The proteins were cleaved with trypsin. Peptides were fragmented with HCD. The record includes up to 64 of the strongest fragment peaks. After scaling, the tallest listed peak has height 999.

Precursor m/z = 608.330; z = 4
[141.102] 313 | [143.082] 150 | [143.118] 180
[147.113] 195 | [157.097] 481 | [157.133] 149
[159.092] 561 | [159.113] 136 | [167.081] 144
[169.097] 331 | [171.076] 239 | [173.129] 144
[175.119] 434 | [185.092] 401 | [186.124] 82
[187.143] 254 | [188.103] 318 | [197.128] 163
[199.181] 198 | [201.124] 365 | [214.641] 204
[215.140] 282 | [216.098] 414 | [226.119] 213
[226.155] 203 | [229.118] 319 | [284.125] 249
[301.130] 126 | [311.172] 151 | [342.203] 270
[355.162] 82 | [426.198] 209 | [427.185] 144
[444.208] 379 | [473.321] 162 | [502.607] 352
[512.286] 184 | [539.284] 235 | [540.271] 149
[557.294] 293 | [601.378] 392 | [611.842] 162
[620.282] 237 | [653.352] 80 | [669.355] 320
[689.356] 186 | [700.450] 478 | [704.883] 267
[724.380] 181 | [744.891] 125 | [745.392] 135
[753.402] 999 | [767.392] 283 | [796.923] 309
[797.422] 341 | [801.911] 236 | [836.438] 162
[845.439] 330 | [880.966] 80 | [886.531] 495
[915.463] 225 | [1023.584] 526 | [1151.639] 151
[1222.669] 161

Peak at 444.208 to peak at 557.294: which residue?
The difference is 113.086, which corresponds to leucine or isoleucine (L/I), residue mass 113.084.

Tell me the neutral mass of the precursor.
A neutral mass of 2429.291 Da follows from (m/z − 1.00728) × 4.

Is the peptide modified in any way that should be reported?
Negative.

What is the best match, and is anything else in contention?
NTLDLIAPSPADAQHWVQGLRK
ID confidence: 99%

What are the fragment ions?
y1 at 147.113 | y4 at 473.321 | y5 at 601.378 | y6 at 700.450 | y7 at 886.531 | y8 at 1023.584 | y8 2+ at 512.286 | y9 at 1151.639 | y10 at 1222.669 | y10 2+ at 611.842 | y11 2+ at 669.355 | y12 2+ at 704.883 | y13 2+ at 753.402 | y13 3+ at 502.607 | y14 2+ at 796.923 | y15 2+ at 845.439 | y16 2+ at 880.966 | b2 at 216.098 | b4 at 444.208 | b5 at 557.294 | b17 2+ at 915.463 | y13-NH3 2+ at 744.891 | y15-H2O 2+ at 836.438 | b3-H2O at 311.172 | b4-H2O at 426.198 | b4-NH3 at 427.185 | b5-H2O at 539.284 | b5-NH3 at 540.271 | b6-NH3 at 653.352 | b7-NH3 at 724.380 | a2 at 188.103 | internal AP-CO at 141.102 | internal PS-CO at 157.097 | internal PS-H2O at 167.081 | internal AP at 169.097 | internal PS at 185.092 | internal TL-CO at 187.143 | internal TL-H2O at 197.128 | internal LD-CO at 201.124 | internal TL at 215.140 | internal LD at 229.118 | internal PAD at 284.125 | internal LDL at 342.203 | internal PADA at 355.162 | internal PADAQH at 620.282 | immonium W at 159.092 | y13-NH3 2+ 13C at 745.392 | y14 2+ 13C at 797.422

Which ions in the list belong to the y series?
y1, y4, y5, y6, y7, y8, y9, y10, y11, y12, y13, y14, y15 and y16.

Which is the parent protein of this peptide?
Phosphoinositide phospholipase C (PLCD1, A0A3Q2HRP7), residues 206 to 227.